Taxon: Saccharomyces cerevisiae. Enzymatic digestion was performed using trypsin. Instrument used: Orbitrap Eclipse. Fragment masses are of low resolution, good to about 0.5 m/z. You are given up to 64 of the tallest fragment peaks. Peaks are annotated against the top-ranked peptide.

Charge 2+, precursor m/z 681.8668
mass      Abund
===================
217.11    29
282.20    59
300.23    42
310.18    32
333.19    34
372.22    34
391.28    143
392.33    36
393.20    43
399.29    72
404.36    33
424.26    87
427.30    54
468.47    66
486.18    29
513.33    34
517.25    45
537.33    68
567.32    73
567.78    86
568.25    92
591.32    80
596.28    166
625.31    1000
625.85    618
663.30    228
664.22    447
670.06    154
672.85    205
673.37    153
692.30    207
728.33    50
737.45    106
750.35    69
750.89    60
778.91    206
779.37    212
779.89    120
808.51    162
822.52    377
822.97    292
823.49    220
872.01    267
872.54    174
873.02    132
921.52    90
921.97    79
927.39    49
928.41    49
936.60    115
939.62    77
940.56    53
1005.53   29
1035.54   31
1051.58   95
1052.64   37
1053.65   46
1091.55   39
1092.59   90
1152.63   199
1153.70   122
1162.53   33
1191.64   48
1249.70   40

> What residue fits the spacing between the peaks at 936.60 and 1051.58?
A residue mass of 115.03, that of aspartate (D), matches the observed gap of 114.98.

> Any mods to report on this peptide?
None.

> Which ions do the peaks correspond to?
* 310.18 = y2 +YK
* 424.26 = y3 +N
* 737.45 = y6 +SLI
* 808.51 = y7 +A
* 936.60 = y8 +Q
* 1051.58 = y9 +D
* 1152.63 = y10 +T
* 1249.70 = y11 +P
* 625.31 = y11 2+
* 427.30 = b4
* 939.62 = b9
* 1053.65 = b10 +N
* 567.78 = y10-H2O 2+
* 921.52 = b9-H2O
* 1035.54 = b10-H2O
* 399.29 = a4
* 672.85 = precursor-H2O 2+
* 940.56 = b9 isotope
* 1052.64 = y9 isotope
* 1153.70 = y10 isotope

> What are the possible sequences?
1) IPTDQASLINYK (99%)

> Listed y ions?
y2, y3, y6, y7, y8, y9, y10 and y11.

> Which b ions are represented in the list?
b4, b9 and b10.